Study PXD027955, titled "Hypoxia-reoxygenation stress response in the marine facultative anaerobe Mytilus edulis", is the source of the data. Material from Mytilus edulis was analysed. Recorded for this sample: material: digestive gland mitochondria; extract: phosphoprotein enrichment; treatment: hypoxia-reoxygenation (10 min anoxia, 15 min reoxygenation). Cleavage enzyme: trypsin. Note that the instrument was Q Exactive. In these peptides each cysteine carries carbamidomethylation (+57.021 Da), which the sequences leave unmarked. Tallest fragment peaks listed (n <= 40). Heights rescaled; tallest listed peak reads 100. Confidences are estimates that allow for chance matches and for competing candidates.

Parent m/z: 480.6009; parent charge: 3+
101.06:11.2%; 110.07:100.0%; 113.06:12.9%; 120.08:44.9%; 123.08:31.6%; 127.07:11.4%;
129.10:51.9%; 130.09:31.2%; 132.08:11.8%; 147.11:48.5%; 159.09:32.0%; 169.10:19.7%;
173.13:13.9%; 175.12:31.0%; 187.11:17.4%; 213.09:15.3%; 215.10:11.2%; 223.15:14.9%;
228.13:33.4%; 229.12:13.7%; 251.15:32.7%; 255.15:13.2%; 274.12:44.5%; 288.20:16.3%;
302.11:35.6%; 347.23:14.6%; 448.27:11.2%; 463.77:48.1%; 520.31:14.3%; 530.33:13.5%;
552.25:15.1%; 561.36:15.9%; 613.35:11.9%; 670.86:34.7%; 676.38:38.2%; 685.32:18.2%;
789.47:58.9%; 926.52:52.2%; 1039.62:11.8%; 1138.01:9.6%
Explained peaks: y1 at 147.11, y3 at 347.23, y4 at 448.27, y5 at 561.36, y6 at 676.38, y7 at 789.47, y8 at 926.52, y8++ at 463.77, y9 at 1039.62, y9++ at 520.31, y10++ at 613.35, y11++ at 670.86, b2 at 215.10, y1-H2O at 129.10, y1-NH3 at 130.09, a2 at 187.11, internal-LH-CO at 223.15, internal-ID at 229.12, internal-LH at 251.15, internal-DW-CO at 274.12, internal-DW at 302.11, internal-DWLH at 552.25, imm(H) at 110.07, imm(W) at 159.09
Candidate sequences:
1. VDWLHIDLTSLK, 99%
Molecular formula: C67H106N16O19 | Calculated mass: 1438.7820 Da | Mass error: -0.8 ppm | Cleavages seen: 10 of 11 | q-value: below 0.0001 | Measured neutral mass: 1438.781 Da | Order taken from the database: S10-L11